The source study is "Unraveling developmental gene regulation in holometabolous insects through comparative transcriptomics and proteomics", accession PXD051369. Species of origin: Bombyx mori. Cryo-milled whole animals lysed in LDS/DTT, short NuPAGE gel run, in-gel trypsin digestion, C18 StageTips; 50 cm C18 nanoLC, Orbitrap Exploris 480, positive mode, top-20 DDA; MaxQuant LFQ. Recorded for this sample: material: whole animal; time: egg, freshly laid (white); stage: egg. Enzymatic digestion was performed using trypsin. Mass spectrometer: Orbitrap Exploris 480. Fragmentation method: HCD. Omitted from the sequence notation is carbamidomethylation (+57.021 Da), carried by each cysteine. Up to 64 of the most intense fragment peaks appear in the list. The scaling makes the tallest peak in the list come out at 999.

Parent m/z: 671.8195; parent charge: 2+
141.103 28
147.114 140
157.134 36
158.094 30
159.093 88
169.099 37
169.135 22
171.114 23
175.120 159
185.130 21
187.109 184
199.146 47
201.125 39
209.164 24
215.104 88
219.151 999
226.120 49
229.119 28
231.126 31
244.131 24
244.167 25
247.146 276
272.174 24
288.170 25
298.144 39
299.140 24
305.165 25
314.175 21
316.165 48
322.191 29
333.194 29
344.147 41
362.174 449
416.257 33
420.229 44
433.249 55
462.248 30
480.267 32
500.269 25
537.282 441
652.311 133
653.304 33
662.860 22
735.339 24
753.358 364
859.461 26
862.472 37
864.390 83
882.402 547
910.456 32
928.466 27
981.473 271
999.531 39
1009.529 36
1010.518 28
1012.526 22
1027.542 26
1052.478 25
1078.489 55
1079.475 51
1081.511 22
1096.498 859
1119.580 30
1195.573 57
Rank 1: FVDVETDGGTFR 99%
Modified residues: none
Chemical formula: C59H87N15O21
Error: +3.2 ppm
Share of listed intensity explained: 79%
Backbone bonds with an ion: 9 of 11
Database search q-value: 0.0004
Residues the ladder does not order: G8-T10
What each peak is:
  175.120 y1
  322.191 y2
  537.282 y5
  652.311 y6
  753.358 y7
  882.402 y8
  981.473 y9
  1096.498 y10
  1195.573 y11
  247.146 b2
  362.174 b3
  158.094 y1-NH3
  305.165 y2-NH3
  462.248 y4-H2O
  864.390 y8-H2O
  1078.489 y10-H2O
  1079.475 y10-NH3
  219.151 a2
  187.109 int VD-CO
  201.125 int VE-CO
  215.104 int VD
  229.119 int VE
  314.175 int VDV
  344.147 int DVE